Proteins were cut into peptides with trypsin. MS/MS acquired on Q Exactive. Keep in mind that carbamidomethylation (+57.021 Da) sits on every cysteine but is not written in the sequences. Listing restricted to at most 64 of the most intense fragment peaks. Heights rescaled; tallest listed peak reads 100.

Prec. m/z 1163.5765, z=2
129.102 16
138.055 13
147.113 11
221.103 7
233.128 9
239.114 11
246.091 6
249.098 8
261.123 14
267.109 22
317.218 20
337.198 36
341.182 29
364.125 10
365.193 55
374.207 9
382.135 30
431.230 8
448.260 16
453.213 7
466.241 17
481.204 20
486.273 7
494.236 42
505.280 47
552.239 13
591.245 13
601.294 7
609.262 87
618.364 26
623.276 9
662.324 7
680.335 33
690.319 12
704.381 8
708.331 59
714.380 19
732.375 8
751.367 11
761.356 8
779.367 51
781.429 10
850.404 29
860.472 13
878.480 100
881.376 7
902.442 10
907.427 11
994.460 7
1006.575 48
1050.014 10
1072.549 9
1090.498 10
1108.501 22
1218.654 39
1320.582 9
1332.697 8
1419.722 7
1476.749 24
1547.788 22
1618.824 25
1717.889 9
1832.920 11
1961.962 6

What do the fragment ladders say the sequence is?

Precursor at m/z 1163.5765 and 2+, hence neutral mass 2325.138 Da.

y series, reading in from the C-terminus, initial value water plus a proton (19.018):
y1 147.113: +128.095 = K
y3 317.218: +170.105 = a gap that fits A + V, or G + L/I (order open)
y4 448.260: +131.042 = M
y5 505.280: +57.020 = G
y6 618.364: +113.084 = L/I
y7 781.429: +163.065 = Y
y8 878.480: +97.051 = P
y9 1006.575: +128.095 = K
y11 1218.654: +212.079 = a gap that fits D + P (order open)
y12 1332.697: +114.043 = N
y13 1419.722: +87.025 = S
y14 1476.749: +57.027 = G
y15 1547.788: +71.039 = A
y16 1618.824: +71.036 = A
y17 1717.889: +99.065 = V
y18 1832.920: +115.031 = D
y19 1961.962: +129.042 = E
Taking the last y ion from MH+ leaves 364.18 = a gap, left open

With a proton (1.007) as the starting point, the b ladder from the N-terminus reads:
b? 365.193: +364.186 = a gap, left open
b? 494.236: +129.043 = E
b? 609.262: +115.026 = D
b? 708.331: +99.069 = V
b? 779.367: +71.036 = A
b? 850.404: +71.037 = A
b? 907.427: +57.023 = G
b? 994.460: +87.033 = S
b? 1108.501: +114.041 = N
b? 1320.582: +212.081 = a gap that fits D + P (order open)

These steps get as far as [gap 364.186]EDVAAGSN[gap 212.081]KPYLGM[gap 170.105]K, leaving the gaps open. L is written for L/I.

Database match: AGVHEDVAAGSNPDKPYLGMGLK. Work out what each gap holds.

Gap 364.186 -> AGVH (364.186)
Gap 212.081 -> PD (212.080)
Gap 170.105 -> GL (170.106)
The whole peptide comes to 2325.142 Da, against 2325.138 measured.

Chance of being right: 99%
Assignments:
878.480 → y8
609.262 → b6
708.331 → b7
365.193 → b4
779.367 → b8
1006.575 → y9
505.280 → y5
494.236 → b5
1218.654 → y11
337.198 → a4
680.335 → a7
382.135 → HED internal
341.182 → PDK internal
850.404 → b9
618.364 → y6
1618.824 → y16
1476.749 → y14
1108.501 → b12
267.109 → HE internal
1547.788 → y15
481.204 → VHED internal
317.218 → y3
714.380 → PDKPYL internal
466.241 → a5
129.102 → y1-H2O
448.260 → y4
261.123 → PY internal
690.319 → b7-H2O
147.113 → y1
907.427 → b10
1832.920 → y18
239.114 → HE-CO internal
1050.014 → y20++
1090.498 → b12-H2O
902.442 → b18-H2O++
781.429 → y7
364.125 → HED-H2O internal
1320.582 → b14
1717.889 → y17
374.207 → PYL internal
233.128 → PY-CO internal
761.356 → b8-H2O
431.230 → y4-NH3
1332.697 → y12
249.098 → HE-H2O internal
601.294 → PDKPY internal
994.460 → b11
1419.722 → y13
1961.962 → y19
246.091 → GMG internal